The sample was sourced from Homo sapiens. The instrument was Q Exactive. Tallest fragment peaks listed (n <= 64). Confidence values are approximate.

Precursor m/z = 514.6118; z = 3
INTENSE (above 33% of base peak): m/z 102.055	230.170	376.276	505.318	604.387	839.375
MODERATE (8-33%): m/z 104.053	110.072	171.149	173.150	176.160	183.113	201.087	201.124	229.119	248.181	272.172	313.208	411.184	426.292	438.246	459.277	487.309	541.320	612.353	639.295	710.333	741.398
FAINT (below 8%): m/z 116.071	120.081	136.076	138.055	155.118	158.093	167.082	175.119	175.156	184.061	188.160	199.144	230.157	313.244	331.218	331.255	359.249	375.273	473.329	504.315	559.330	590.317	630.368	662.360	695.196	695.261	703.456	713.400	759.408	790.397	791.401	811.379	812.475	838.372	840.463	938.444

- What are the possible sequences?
  (+229.16)-T(+79.97)LDAEVVEK(+229.16)
P(correct): 0.99
Other candidates: n/a

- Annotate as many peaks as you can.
  376.28 [y1+] | 505.32 [y2+] | 604.39 [y3+] | 703.46 [y4+] | 411.18 [b1+] | 639.30 [b3+] | 710.33 [b4+] | 839.38 [b5+] | 938.44 [b6+] | 359.25 [y1-NH3+] | 487.31 [y2-H2O+] | 426.29 [b2-H3PO4+] | 541.32 [b3-H3PO4+] | 612.35 [b4-H3PO4+] | 741.40 [b5-H3PO4+] | 840.46 [b6-H3PO4+] | 811.38 [a5+] | 171.15 [VV-CO internal] | 199.14 [VV internal] | 201.09 [AE internal] | 201.12 [LD-CO internal] | 229.12 [LD internal] | 102.06 [Imm-E] | 230.17 [tag ion]